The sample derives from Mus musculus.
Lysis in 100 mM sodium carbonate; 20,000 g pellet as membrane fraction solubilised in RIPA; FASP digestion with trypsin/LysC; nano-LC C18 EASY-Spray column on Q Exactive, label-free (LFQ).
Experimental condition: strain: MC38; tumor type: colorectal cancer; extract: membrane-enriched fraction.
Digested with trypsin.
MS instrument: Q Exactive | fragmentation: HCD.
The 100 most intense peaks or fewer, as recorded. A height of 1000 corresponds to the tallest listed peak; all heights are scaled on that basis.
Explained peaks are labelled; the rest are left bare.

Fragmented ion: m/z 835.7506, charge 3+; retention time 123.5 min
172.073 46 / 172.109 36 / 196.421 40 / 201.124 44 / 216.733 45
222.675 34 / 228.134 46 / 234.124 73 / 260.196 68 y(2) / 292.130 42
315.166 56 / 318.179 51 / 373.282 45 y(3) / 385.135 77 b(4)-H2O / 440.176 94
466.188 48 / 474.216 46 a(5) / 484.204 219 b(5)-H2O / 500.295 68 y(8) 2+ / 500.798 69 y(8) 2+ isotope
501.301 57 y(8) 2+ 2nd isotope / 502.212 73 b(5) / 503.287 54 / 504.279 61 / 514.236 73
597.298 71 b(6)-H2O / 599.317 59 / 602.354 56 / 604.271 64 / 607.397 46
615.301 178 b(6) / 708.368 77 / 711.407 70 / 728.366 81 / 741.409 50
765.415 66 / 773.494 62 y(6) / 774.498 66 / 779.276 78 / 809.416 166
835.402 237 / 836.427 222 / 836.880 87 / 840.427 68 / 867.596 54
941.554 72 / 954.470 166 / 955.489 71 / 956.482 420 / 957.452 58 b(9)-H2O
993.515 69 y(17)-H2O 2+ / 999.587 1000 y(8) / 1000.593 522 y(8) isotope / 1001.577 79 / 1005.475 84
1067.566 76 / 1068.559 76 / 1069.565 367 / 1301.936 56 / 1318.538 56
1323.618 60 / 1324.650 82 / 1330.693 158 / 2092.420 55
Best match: EGDTVIISC(+57.02)TC(+57.02)GNVPETWIILK
How sure: 0.90
Other contenders: n/a
Elemental formula: C109H177N27O36S2
Calculated mass: 2504.2291 Da
Precursor error: +0.3 ppm
Bond coverage: 6 of 21
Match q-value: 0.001
Neutral mass: 2504.230 Da